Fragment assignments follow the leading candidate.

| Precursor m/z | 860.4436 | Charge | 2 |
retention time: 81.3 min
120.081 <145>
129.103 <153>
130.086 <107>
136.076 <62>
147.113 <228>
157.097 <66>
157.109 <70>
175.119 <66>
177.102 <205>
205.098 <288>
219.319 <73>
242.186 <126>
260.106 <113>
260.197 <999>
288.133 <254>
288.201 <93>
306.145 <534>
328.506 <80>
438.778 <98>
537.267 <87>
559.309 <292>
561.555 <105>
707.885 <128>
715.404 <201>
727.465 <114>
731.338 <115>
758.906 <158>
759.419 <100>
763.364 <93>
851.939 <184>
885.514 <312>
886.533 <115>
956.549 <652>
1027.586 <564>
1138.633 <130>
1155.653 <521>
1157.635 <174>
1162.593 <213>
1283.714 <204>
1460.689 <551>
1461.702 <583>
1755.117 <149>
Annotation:
147.11 → y1+
260.20 → y2+
559.31 → y5+
715.40 → y6+
885.51 → y8+
956.55 → y9+
1027.59 → y10+
1155.65 → y11+
1283.71 → y12+
707.89 → y13++
205.10 → b2+
306.15 → b3+
1460.69 → b14+
129.10 → y1-H2O+
130.09 → y1-NH3+
242.19 → y2-H2O+
1138.63 → y11-NH3+
288.13 → b3-H2O+
177.10 → a2+
851.94 → p-NH3++
260.11 → int(MQ)
120.08 → imm. F
1461.70 → b14+ iso1
Interpretation: GFTMQQAAGLRPSDLK
Conf.: 0.99
Other candidates: none close
Modified residues: none
Calculated monoisotopic mass: 1718.8774 Da
Bond coverage: 11 of 15
From protein: Retinaldehyde-binding protein 1 (Rlbp1, Q9Z275)
Measured neutral mass: 1718.873 Da

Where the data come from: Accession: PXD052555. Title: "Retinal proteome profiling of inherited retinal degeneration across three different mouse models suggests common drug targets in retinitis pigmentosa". In terms of species, the sample is from Mus musculus. Conditions of this sample: material: retina; genotype: Pde6b rd10 homozygous; health: retinitis pigmentosa model; time: postnatal day 38; setting: dark rearing to postnatal day 28, then cyclic light rearing for 9 days; sex: female. Protein digestion was performed with trypsin. Instrument: Q Exactive; fragmentation: HCD.